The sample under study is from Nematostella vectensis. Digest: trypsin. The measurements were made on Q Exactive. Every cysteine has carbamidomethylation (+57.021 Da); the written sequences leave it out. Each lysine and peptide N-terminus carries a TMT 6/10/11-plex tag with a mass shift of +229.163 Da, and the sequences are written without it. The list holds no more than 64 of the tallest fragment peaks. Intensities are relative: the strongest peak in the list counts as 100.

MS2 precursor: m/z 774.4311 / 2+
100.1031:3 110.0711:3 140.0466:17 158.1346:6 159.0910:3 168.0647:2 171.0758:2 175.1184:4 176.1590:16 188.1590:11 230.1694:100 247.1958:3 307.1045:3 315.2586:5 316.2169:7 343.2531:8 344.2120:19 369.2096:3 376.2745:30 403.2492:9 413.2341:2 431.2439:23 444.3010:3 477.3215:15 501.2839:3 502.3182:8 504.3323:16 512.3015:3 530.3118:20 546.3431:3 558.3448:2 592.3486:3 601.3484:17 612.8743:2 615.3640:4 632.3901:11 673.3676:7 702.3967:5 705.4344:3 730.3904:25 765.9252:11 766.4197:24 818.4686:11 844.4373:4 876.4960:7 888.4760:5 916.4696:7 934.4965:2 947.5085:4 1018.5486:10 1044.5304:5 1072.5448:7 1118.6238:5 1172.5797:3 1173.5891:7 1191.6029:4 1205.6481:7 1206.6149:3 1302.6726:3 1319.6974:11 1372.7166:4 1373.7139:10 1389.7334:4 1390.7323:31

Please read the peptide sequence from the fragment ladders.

The precursor has m/z 774.4311 and charge 2+, which gives a neutral mass of 1546.848 Da.

From a start of water plus a proton (19.018), the y ions read from the C-terminal end:
y1 376.2745: +357.2567 = K(+229.16)
y2 504.3323: +128.0578 = Q
y3 632.3901: +128.0578 = Q
y4 818.4686: +186.0785 = W
y5 947.5085: +129.0399 = E
y6 1018.5486: +71.0401 = A
Step from the final y ion to the whole peptide (MH+): 529.31 = a gap, not read here

The b-ion series, read from the N-terminus, with a start of 1.007 (one proton):
b1 344.2120: +343.2047 = N with the terminal +229.16
b2 431.2439: +87.0319 = S
b3 530.3118: +99.0679 = V
b4 601.3484: +71.0366 = A
b5 730.3904: +129.0420 = E
b6 916.4696: +186.0792 = W
b7 1044.5304: +128.0608 = Q
b8 1172.5797: +128.0493 = Q
Remainder from the last b ion to MH+ minus water: 357.26 = K(+229.16)

Peptide: NSVAEWQQK | calculated mass: 1546.851 Da.

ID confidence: almost certain, 99%
What each peak is: [(376.27, "y1"), (504.33, "y2"), (632.39, "y3"), (818.47, "y4"), (947.51, "y5"), (1018.55, "y6"), (344.21, "b1"), (431.24, "b2"), (530.31, "b3"), (601.35, "b4"), (730.39, "b5"), (916.47, "b6"), (1044.53, "b7"), (1172.58, "b8"), (615.36, "y3-NH3"), (413.23, "b2-H2O"), (512.30, "b3-H2O"), (316.22, "a1"), (403.25, "a2"), (502.32, "a3"), (702.40, "a5"), (888.48, "a6"), (159.09, "W immonium"), (230.17, "intact tag")]